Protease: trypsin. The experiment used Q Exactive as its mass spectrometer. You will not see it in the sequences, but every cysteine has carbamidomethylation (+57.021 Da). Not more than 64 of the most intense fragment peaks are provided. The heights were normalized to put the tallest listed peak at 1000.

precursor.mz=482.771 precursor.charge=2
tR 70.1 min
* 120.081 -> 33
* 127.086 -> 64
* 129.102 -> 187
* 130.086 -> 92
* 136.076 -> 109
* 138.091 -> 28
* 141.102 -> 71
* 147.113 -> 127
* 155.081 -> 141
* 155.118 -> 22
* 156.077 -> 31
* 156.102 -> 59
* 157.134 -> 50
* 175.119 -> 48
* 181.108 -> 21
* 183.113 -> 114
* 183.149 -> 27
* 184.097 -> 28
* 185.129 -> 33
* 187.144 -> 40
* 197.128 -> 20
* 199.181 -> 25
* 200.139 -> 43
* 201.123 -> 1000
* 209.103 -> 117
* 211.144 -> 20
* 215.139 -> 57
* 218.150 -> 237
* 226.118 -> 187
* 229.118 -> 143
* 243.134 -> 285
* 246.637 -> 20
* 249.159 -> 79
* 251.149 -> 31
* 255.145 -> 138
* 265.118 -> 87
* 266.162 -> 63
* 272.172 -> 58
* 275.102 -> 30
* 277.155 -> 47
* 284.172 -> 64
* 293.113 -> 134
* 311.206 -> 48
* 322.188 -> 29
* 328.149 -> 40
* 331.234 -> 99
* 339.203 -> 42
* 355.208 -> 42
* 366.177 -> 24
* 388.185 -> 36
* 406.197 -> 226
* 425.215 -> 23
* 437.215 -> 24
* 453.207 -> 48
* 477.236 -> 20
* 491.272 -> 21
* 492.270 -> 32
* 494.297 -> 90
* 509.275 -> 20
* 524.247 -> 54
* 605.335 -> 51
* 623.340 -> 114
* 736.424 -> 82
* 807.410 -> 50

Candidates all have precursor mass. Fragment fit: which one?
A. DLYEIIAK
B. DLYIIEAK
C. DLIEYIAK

C = DLIEYIAK. In terms of matched b and y ions, the counts are 5 for A, 4 for B and 7 for C.

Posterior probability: 0.99
Ion assignments: 129.102 is y1-H2O, 130.086 is y1-NH3, 136.076 is Y immonium, 147.113 is y1, 200.139 is y2-H2O, 201.123 is a2, 218.150 is y2, 229.118 is b2, 331.234 is y3, 388.185 is int. IEY-H2O, 406.197 is int. IEY, 477.236 is int. EYIA, 494.297 is y4, 605.335 is y5-H2O, 623.340 is y5, 736.424 is y6